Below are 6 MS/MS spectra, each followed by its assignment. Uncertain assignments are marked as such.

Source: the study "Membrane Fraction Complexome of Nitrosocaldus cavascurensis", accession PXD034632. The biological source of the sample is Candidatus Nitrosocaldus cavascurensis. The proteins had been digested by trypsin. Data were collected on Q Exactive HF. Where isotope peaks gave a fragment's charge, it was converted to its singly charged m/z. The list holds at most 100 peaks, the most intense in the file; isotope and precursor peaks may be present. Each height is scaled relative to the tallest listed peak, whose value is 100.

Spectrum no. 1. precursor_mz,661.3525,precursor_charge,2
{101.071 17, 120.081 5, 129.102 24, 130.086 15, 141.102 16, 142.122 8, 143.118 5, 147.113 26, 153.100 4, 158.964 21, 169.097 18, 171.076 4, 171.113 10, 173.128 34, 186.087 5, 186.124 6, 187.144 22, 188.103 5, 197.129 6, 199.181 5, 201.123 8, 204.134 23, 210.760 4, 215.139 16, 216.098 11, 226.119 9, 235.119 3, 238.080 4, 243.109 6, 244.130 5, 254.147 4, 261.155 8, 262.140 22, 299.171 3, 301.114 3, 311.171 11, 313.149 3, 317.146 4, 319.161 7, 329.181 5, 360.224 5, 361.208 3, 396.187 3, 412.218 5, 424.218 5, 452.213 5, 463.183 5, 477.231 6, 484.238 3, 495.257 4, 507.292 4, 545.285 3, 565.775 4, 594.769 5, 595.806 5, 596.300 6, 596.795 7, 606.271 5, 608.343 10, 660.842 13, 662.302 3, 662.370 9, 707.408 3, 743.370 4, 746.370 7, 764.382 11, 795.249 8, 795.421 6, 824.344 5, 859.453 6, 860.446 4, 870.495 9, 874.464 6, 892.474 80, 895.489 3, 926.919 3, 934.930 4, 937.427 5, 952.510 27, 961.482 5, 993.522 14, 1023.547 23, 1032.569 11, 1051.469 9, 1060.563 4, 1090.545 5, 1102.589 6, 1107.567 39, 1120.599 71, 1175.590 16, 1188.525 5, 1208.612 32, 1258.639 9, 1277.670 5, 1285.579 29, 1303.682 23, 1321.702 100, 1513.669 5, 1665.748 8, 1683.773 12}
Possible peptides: no confident match

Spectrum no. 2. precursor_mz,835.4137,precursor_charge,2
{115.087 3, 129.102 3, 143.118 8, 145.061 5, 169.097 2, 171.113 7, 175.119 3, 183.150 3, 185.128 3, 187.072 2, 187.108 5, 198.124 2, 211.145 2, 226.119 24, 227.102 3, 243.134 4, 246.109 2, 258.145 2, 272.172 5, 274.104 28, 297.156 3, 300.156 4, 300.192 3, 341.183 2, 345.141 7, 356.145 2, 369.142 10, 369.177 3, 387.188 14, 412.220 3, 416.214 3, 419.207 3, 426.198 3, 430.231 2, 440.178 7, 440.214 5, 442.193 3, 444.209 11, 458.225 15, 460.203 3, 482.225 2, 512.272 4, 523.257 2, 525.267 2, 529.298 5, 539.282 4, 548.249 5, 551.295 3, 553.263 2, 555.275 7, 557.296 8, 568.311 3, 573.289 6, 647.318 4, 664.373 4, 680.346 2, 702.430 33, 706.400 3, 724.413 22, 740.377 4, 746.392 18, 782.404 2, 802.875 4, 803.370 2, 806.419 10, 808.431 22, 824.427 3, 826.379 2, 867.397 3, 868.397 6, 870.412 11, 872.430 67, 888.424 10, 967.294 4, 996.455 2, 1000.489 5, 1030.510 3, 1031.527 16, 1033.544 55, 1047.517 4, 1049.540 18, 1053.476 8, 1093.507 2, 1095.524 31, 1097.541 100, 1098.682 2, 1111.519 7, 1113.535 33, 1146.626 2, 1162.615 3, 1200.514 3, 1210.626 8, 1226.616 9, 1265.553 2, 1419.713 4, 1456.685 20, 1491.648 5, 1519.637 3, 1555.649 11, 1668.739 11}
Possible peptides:
1. AVSGELP(+15.99)QPQVEM(+15.99)PR (confidence 0.65)
Matched peaks:
175.12,y1
272.17,y2
419.21,y3
548.25,y4
647.32,y5
872.43,y7
1000.49,y8
1113.54,y9
1226.62,y10
171.11,b2
258.15,b3
444.21,b5
557.30,b6
808.43,y7-CH4SO
1049.54,y9-CH4SO
1095.52,y9-H2O
1162.62,y10-CH4SO
297.16,b4-H2O
426.20,b5-H2O
539.28,b6-H2O
143.12,a2
416.21,a5
529.30,a6
274.10,internal SGE
300.16,internal GEL
387.19,internal SGEL

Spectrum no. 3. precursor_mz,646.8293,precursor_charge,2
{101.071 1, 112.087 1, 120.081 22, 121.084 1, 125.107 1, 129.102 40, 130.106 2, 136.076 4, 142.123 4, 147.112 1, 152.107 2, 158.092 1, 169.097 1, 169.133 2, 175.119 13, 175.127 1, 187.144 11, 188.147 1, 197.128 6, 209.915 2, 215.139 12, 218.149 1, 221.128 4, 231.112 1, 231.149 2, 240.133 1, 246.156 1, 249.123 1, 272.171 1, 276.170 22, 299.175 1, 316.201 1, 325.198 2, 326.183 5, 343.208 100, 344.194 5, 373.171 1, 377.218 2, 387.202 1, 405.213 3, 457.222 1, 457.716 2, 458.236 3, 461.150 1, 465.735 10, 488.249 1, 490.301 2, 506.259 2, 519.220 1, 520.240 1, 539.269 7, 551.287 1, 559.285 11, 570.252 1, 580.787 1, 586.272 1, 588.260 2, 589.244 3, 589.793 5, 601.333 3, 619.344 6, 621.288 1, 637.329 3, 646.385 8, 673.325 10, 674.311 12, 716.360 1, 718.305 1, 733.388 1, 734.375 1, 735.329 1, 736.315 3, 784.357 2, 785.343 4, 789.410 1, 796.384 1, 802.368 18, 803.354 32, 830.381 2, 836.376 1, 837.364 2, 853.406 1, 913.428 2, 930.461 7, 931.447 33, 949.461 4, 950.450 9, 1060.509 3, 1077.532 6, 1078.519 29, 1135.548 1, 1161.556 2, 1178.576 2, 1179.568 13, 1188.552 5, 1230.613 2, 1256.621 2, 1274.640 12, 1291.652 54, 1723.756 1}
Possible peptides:
1. LTFKENTDPAR selected as M+1 (confidence 0.90)
Explained intensity: 57%
Backbone bonds with an ion: 10 of 10
Protein: Putative Surface associated S-layer protein (NCAV_0187, A0A2K5AP30)
Matched peaks:
175.12,y1
246.16,y2
343.21,y3
458.24,y4
559.29,y5
673.33,y6
802.37,y7
930.46,y8
465.74,y8²⁺
1077.53,y9
539.27,y9²⁺
1178.58,y10
589.79,y10²⁺
215.14,b2
490.30,b4
619.34,b5
733.39,b6
949.46,b8
158.09,y1-NH3
325.20,y3-H2O
326.18,y3-NH3
784.36,y7-H2O
785.34,y7-NH3
913.43,y8-NH3
457.22,y8-NH3²⁺
1060.51,y9-NH3
1161.56,y10-NH3
580.79,y10-H2O²⁺
197.13,b2-H2O
344.19,b3-H2O
601.33,b5-H2O
716.36,b6-NH3
931.45,b8-H2O
187.14,a2
637.33,precursor-H2O²⁺
169.10,internal PA
221.13,internal TF-CO
231.11,internal TF-H2O
249.12,internal TF
276.17,internal FK
377.22,internal TFK
387.20,internal FKE-H2O
405.21,internal FKE
506.26,internal TFKE
112.09,imm(R-NH3)
120.08,imm(F)
121.08,imm(F)+i
188.15,a2+i

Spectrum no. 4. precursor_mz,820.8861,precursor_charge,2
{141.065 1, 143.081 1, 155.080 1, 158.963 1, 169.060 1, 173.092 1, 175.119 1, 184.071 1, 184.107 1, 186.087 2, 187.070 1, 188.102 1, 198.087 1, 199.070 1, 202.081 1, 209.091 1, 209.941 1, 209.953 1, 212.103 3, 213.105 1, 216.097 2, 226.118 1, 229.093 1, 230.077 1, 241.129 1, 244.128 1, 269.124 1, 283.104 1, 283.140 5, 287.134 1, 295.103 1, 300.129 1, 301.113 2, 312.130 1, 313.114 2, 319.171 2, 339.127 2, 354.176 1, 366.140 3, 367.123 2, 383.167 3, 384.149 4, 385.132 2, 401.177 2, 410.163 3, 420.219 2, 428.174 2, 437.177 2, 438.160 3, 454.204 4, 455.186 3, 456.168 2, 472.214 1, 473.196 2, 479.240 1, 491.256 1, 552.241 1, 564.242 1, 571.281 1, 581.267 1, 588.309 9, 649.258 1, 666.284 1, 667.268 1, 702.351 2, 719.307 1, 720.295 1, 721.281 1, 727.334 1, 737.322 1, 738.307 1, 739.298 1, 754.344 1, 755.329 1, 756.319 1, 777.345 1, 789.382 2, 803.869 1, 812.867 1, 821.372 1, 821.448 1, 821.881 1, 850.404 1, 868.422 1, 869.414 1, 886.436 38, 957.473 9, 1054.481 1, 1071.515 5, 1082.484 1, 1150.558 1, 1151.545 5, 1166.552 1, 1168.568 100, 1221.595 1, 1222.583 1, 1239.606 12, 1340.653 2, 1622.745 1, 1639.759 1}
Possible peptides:
1. ANN(+0.98)TAPNAPSNPATGSR (confidence 0.75)
2. AN(+0.98)NTAPNAPSNPATGSR (confidence 0.15)
3. ANNTAPNAPSNPATGSR selected as M+1 (confidence 0.10)
Protein: Putative Surface associated S-layer protein (NCAV_0187, A0A2K5AP30)
Matched peaks for the first candidate:
175.12,y1
319.17,y3
420.22,y4
491.26,y5
588.31,y6
702.35,y7
789.38,y8
886.44,y9
957.47,y10
479.24,y10²⁺
1071.52,y11
1168.57,y12
1239.61,y13
1340.65,y14
186.09,b2
301.11,b3
473.20,b5
755.33,b8
571.28,y6-NH3
868.42,y9-H2O
869.41,y9-NH3
1054.48,y11-NH3
1150.56,y12-H2O
1151.55,y12-NH3
1221.60,y13-H2O
1222.58,y13-NH3
169.06,b2-NH3
283.10,b3-H2O
384.15,b4-H2O
385.13,b4-NH3
455.19,b5-H2O
456.17,b5-NH3
552.24,b6-H2O
666.28,b7-H2O
667.27,b7-NH3
737.32,b8-H2O
738.31,b8-NH3
727.33,a8
155.08,internal TA-H2O
173.09,internal TA
184.07,internal SN-H2O
184.11,internal PN-CO
202.08,internal SN
212.10,internal PN
230.08,internal NN(+0.98)
283.14,internal APN
354.18,internal APNA
581.27,internal PNAPSN
213.11,internal PN+i

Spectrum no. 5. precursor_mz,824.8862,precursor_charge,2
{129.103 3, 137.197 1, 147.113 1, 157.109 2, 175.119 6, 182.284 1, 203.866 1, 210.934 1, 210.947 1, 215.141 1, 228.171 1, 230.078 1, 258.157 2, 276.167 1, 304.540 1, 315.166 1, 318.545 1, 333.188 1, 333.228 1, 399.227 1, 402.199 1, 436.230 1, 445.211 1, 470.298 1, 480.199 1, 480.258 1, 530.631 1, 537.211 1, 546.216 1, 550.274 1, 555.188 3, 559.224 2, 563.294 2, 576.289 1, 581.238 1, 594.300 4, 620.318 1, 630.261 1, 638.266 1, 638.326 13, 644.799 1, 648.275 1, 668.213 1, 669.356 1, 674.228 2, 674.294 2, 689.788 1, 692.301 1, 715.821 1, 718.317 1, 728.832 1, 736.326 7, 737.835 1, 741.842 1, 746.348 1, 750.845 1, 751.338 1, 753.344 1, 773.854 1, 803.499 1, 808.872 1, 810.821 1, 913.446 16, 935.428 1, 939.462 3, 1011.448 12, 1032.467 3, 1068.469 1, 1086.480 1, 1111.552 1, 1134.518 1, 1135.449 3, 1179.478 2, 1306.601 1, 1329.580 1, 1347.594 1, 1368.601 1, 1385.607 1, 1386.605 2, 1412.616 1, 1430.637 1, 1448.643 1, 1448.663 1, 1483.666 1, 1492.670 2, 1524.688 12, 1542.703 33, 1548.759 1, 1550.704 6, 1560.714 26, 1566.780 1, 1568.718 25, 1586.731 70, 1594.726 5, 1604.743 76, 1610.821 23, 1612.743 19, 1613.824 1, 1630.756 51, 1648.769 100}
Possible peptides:
1. VKIEYAGPDGTFGTR plus a calcium ion in place of two protons (+37.947 Da), site not determined (confidence 0.35)
Matched peaks:
175.12,y1
276.17,y2
333.19,y3
480.26,y4
638.33,y6
1179.48,y11
228.17,b2
470.30,b4
1011.45,b9
1068.47,b10
737.84,b14²⁺
157.11,y1-H2O
258.16,y2-H2O
563.29,y5-H2O
620.32,y6-H2O
581.24,y11-H2O²⁺
728.83,b14-H2O²⁺
1648.77,precursor

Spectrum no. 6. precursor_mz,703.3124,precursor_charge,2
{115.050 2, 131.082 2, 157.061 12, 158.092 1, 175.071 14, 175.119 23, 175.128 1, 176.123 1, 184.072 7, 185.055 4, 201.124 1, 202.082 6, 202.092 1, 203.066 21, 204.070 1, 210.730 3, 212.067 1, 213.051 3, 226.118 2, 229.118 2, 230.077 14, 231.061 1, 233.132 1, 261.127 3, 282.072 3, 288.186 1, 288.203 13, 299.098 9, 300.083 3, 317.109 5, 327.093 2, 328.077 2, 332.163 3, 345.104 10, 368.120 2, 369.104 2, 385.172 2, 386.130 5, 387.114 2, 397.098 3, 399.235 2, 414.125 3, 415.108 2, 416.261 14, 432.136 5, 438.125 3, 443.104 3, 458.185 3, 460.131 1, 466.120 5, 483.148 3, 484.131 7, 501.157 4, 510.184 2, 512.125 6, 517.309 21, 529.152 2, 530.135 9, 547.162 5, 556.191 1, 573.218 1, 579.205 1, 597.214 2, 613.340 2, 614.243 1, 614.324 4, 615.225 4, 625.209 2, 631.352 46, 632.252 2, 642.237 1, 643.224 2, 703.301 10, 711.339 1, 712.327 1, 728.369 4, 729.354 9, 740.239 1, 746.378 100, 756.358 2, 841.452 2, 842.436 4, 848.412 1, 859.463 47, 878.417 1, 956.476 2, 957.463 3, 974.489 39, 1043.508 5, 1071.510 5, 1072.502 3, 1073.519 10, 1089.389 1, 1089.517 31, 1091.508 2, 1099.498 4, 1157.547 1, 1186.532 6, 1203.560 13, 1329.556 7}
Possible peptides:
1. SDNS(+27.99)DLDNTQIR (confidence 0.90)
Explained intensity: 77%
Backbone bonds with an ion: 10 of 11
Protein: Putative Surface associated S-layer protein (NCAV_0187, A0A2K5AP30)
Matched peaks:
175.12,y1
288.20,y2
416.26,y3
517.31,y4
631.35,y5
746.38,y6
859.46,y7
974.49,y8
1089.52,y9
1203.56,y10
203.07,b2
317.11,b3
432.14,b4
547.16,b5
158.09,y1-NH3
399.24,y3-NH3
613.34,y5-H2O
614.32,y5-NH3
728.37,y6-H2O
729.35,y6-NH3
841.45,y7-H2O
842.44,y7-NH3
956.48,y8-H2O
957.46,y8-NH3
1071.51,y9-H2O
1186.53,y10-NH3
185.06,b2-H2O
299.10,b3-H2O
300.08,b3-NH3
414.13,b4-H2O
415.11,b4-NH3
529.15,b5-H2O
530.14,b5-NH3
642.24,b6-H2O
643.22,b6-NH3
175.07,a2
201.12,internal DL-CO
202.08,internal DN-CO
213.05,internal S(+27.99)D-H2O
229.12,internal DL
230.08,internal DN
231.06,internal S(+27.99)D
327.09,internal DNS(+27.99)-H2O
345.10,internal DNS(+27.99)
458.19,internal NS(+27.99)DL
460.13,internal DNS(+27.99)D
176.12,y1+i
204.07,b2+i